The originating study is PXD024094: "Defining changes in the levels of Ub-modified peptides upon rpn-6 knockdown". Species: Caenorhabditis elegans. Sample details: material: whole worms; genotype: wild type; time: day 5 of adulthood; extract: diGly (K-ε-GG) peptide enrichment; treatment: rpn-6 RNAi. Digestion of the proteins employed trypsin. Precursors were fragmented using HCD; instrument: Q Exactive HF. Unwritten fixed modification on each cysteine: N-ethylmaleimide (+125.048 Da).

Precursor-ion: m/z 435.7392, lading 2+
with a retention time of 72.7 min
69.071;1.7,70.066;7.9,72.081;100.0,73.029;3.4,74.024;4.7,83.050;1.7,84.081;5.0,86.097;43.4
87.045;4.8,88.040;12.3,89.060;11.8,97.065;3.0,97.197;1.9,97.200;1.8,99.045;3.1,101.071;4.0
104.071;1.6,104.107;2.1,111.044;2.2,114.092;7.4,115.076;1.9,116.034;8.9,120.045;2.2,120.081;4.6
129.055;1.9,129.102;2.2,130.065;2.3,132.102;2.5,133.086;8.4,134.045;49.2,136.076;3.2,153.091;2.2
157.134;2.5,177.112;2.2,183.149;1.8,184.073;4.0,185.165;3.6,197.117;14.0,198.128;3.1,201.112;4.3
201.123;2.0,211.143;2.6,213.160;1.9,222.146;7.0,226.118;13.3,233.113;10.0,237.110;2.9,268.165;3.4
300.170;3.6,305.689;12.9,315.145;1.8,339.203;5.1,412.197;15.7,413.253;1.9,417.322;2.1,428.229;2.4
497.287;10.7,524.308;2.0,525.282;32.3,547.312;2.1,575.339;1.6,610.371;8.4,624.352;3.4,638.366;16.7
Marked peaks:
y1	134.045
y2	233.113
b2	211.143
b3	339.203
b4	525.282
b5	638.366
y1-H2O	116.034
a2	183.149
a4	497.287
a5	610.371
int. IV-CO	185.165
int. IV	213.160
int. PQ	226.118
int. WI	300.170
int. QW	315.145
int. PQW	412.197
int. QWI	428.229
int. PQWIV	624.352
imm. P	70.066
imm. V	72.081
imm. L/I	86.097
imm. D	88.040
imm. Q	101.071
Candidate: IPQWIVD (90%)
Molecular formula: C42H63N9O11
Calculated mass: 869.4647 Da
Error: -1.0 ppm
Bond coverage: 5 of 6
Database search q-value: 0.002
Source protein: Vitellogenin-6 (vit-6, P18948)
Protein positions: 1032-1038
Species: Caenorhabditis elegans
Residues whose order the peaks leave open: I1-P2